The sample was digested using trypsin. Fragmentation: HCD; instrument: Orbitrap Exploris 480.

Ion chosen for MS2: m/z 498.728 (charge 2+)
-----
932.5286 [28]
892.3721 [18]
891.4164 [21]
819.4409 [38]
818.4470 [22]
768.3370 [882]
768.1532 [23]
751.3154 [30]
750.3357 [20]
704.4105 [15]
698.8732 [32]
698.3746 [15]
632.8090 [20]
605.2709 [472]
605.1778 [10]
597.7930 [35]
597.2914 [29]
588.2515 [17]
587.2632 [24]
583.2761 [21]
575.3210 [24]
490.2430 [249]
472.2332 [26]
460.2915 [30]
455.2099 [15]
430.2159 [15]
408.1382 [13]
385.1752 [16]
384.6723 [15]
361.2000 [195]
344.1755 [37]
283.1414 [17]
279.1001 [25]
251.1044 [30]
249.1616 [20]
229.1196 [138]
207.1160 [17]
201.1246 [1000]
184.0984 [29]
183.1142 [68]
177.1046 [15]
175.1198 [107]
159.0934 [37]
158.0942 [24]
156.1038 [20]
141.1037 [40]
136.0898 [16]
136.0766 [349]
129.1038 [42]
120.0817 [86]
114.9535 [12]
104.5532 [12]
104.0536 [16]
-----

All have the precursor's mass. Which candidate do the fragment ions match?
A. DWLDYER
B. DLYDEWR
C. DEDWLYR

Option B: DLYDEWR.

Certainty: high, 99%
Assignments: a(2) at 201.1246, y(5) at 768.3370, y(4) at 605.2709, Imm-Y at 136.0766, y(3) at 490.2430, y(2) at 361.2000, b(2) at 229.1196, y(1) at 175.1198, Imm-W at 159.0934, y(2)-NH3 at 344.1755, y(5)-NH3 at 751.3154, int(YD-CO) at 251.1044, y(3)-H2O at 472.2332, int(YD) at 279.1001, y(1)-NH3 at 158.0942, y(4)-H2O at 587.2632, y(5)++ at 384.6723